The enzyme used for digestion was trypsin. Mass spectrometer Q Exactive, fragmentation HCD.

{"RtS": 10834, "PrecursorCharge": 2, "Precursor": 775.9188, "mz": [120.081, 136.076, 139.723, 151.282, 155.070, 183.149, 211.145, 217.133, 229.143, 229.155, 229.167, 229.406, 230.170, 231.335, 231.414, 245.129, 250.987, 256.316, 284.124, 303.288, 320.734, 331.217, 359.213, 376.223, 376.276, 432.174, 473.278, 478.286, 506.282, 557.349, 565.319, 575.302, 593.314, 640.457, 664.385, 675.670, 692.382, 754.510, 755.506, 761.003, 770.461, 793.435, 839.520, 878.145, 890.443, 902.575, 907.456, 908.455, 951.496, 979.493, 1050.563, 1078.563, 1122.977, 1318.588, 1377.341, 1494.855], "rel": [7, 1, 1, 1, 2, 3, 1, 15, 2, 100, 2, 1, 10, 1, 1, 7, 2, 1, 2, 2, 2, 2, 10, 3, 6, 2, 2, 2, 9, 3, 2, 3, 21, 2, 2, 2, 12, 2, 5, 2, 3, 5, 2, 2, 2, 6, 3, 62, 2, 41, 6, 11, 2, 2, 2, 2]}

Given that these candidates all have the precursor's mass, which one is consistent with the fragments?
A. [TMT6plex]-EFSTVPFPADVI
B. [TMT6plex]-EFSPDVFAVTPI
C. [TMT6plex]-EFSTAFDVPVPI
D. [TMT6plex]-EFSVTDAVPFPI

Candidate D. Matched b and y ions stand at 4 for A, 4 for B, 4 for C and 11 for D.

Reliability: confident, 99%
Annotated peaks: immonium F = 120.081, y2-H2O = 211.145, internal-PF-CO = 217.133, y2 = 229.155, cleaved tag = 230.170, internal-PF = 245.129, a1 = 331.217, b1 = 359.213, y3 = 376.223, y4 = 473.278, a2 = 478.286, b2 = 506.282, a3 = 565.319, b3-H2O = 575.302, b3 = 593.314, a4 = 664.385, b4 = 692.382, b5 = 793.435, b6-H2O = 890.443, b6 = 908.455, a7 = 951.496, b7 = 979.493, a8 = 1050.563, b8 = 1078.563